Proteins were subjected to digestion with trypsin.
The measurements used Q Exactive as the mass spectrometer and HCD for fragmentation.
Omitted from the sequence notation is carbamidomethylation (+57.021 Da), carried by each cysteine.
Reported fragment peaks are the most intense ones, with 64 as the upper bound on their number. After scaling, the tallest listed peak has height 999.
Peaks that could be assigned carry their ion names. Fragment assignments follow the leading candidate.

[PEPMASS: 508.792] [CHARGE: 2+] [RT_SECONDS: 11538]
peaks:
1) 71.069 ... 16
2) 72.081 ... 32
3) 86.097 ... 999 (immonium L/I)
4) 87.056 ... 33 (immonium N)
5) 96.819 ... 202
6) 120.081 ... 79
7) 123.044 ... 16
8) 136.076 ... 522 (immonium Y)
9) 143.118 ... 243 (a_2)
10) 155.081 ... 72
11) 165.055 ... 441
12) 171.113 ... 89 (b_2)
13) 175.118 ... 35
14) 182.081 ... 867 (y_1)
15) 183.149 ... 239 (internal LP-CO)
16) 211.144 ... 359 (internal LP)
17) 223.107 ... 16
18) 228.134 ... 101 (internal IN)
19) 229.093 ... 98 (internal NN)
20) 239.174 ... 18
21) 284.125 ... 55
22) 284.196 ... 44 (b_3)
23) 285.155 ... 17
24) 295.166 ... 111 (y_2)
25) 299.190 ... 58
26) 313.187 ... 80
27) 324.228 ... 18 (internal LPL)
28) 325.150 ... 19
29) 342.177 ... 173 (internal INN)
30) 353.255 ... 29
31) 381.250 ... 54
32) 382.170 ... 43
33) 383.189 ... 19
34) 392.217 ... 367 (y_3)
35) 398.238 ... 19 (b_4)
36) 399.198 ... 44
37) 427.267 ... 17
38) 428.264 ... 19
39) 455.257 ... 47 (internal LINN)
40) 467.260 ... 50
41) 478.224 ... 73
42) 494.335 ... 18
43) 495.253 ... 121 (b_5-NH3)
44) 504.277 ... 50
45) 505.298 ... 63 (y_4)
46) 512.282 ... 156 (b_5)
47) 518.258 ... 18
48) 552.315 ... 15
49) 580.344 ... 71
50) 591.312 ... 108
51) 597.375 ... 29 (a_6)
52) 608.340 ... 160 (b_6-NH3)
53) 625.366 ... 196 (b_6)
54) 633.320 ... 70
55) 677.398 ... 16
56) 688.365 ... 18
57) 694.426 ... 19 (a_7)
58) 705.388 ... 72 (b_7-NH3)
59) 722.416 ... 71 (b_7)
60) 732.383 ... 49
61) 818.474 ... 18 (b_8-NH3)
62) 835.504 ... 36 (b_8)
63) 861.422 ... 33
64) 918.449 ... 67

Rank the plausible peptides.
GLINNLPLY [high]